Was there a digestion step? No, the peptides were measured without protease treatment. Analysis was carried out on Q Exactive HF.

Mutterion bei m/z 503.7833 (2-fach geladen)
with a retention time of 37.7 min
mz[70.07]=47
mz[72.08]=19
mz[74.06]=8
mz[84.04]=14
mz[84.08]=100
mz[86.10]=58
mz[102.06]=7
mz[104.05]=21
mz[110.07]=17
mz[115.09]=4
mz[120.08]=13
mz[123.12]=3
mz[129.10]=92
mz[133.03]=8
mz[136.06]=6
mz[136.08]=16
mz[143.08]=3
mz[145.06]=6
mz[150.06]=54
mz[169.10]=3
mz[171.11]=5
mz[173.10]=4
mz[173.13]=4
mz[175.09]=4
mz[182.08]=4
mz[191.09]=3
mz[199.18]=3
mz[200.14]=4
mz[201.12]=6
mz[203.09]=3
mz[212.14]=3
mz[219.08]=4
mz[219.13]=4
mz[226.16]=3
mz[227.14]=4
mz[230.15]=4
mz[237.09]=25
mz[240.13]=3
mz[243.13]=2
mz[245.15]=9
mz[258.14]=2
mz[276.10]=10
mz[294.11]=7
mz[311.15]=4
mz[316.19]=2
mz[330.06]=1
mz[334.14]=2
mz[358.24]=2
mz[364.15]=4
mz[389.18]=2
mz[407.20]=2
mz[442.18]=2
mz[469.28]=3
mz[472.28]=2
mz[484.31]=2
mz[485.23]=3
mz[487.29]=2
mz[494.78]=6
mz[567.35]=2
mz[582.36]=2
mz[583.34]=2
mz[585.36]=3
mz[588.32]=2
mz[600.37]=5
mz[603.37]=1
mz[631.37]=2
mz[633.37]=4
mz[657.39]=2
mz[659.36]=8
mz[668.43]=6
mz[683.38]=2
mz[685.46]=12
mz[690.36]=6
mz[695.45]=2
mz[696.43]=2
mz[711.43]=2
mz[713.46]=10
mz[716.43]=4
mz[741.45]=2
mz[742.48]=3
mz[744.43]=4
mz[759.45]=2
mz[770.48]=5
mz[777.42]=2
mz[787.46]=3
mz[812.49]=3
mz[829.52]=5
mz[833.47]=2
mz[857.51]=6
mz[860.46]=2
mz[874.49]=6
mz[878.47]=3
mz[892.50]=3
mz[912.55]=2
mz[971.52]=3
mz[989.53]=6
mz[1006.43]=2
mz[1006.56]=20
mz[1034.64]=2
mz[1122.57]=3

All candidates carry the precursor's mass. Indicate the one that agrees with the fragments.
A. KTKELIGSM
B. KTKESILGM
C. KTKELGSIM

A fits best.

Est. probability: 99%
Identified fragments: 74.06 immonium T, 84.04 immonium E-H2O, 84.08 immonium K-NH3, 86.10 immonium L/I, 102.06 immonium E, 104.05 immonium M, 150.06 y1, 212.14 b2-H2O, 219.08 y2-H2O, 230.15 b2, 237.09 y2, 240.13 internal IGS-H2O, 258.14 internal IGS, 276.10 y3-H2O, 294.11 y3, 358.24 b3, 389.18 y4-H2O, 407.20 y4, 469.28 b4-H2O, 472.28 internal TKEL, 484.31 internal KELI, 487.29 b4, 494.78 precursor-H2O++, 582.36 b5-H2O, 583.34 b5-NH3, 600.37 b5, 685.46 a6, 695.45 b6-H2O, 696.43 b6-NH3, 713.46 b6, 742.48 a7, 770.48 b7, 777.42 y7, 829.52 a8, 857.51 b8, 860.46 y8-H2O, 878.47 y8, 1006.56 precursor